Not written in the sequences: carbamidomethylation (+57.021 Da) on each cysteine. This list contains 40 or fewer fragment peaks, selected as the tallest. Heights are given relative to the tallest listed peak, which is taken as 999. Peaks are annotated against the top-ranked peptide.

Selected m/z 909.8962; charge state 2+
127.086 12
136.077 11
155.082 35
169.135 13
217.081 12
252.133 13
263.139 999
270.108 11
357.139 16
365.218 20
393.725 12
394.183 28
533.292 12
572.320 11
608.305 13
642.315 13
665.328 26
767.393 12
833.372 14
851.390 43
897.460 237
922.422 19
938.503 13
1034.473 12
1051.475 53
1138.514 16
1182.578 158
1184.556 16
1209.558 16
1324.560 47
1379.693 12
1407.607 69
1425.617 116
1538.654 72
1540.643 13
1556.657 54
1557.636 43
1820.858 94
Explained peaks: 263.139 (y(2)), 394.183 (y(3)), 155.082 (b(2)), 252.133 (b(3)), 365.218 (b(4)), 665.328 (b(8)), 851.390 (b(10)), 922.422 (b(11)), 1051.475 (b(12)), 1138.514 (b(13)), 1209.558 (b(14)), 1324.560 (b(15)), 1425.617 (b(16)), 1556.657 (b(17)), 833.372 (b(10)-H2O), 1407.607 (b(16)-H2O), 1538.654 (b(17)-H2O), 127.086 (a(2)), 217.081 (internal-ES)
Potential peptides:
1) GPPLGGGEGEAESADTMPF (confidence 0.98)
Mods: none
Molecular formula: C77H115N19O30S
Calculated monoisotopic mass: 1817.7778 Da
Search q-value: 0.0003
Protein: Regulator of nonsense transcripts 2 (UPF2, Q9HAU5)
Protein positions: 1153-1171
Species: Homo sapiens
Measured neutral mass: 1817.778 Da
Termini: one end was not made by the enzyme
Residues whose order the peaks leave open: G1-P2, G5-E8, G9-E10, P18-F19

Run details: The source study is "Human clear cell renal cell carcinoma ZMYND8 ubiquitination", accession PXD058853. organism=Homo sapiens. Experimental condition: strain: HEK293T; material: cell lysate immunoprecipitate; genotype: overexpression of tagged ZMYND8, ubiquitin and SPOP. The proteins underwent trypsin digestion. Note that the instrument was LTQ Orbitrap Elite. Processing: isotope clusters collapsed and converted to charge 1; other peaks left as measured.